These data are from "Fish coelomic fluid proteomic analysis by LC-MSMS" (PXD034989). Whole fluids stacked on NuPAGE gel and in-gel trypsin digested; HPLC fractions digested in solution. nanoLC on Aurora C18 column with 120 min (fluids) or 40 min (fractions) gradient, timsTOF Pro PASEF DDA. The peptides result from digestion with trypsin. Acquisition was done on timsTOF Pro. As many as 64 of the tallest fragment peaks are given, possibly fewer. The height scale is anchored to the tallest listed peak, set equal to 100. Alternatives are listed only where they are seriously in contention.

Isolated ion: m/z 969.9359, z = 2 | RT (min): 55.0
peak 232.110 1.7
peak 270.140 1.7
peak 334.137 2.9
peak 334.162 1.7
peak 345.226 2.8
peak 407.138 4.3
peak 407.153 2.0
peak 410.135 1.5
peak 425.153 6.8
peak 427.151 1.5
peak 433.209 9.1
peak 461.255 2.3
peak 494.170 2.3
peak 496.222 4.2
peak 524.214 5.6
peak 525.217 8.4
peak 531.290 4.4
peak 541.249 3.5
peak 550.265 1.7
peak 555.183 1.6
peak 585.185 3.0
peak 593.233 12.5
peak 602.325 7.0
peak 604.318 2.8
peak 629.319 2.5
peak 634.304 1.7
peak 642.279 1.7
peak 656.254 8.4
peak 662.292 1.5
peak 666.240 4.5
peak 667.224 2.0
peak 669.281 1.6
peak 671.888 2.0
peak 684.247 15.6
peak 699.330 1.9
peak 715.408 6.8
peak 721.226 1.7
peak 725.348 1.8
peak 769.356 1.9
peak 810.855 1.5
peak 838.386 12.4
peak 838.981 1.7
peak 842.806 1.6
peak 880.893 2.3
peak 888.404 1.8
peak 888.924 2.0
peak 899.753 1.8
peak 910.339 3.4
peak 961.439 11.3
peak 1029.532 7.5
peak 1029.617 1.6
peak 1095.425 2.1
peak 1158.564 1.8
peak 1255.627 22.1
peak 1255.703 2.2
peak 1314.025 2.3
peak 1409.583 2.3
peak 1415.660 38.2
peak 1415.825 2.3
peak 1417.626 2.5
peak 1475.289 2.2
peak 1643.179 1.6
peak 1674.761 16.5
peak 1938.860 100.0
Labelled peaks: 345.226 y3; 407.138 b3-H2O; 425.153 b3; 496.222 a4; 524.214 b4; 531.290 y5; 602.325 y6; 656.254 a5; 666.240 b5-H2O; 684.247 b5; 699.330 y13-H2O++; 715.408 y7; 888.404 y16++; 910.339 b7; 961.439 prec-NH3++; 1029.532 y10; 1095.425 b9; 1158.564 y11; 1255.627 y12; 1415.660 y13; 1674.761 y15; 1938.860 prec
Putative peptide: YTC[Carbamidomethyl]VC[Carbamidomethyl]PEGQELAADGLR
ID confidence: 99%
Modified residues: carbamidomethylation on C3 and carbamidomethylation on C5 | Molecular formula: C80H127N23O29S2 | Theoretical neutral mass: 1937.8611 Da | Cleavages seen: 12 of 16 | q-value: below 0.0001 | From protein: Very low density lipoprotein receptor (vldlr, A0A8D0AQF4) | Position in protein: 744-760 | Observed mass: 1937.857 Da | Stretches of unproven order: G8-Q9, A13-D14, G15-R17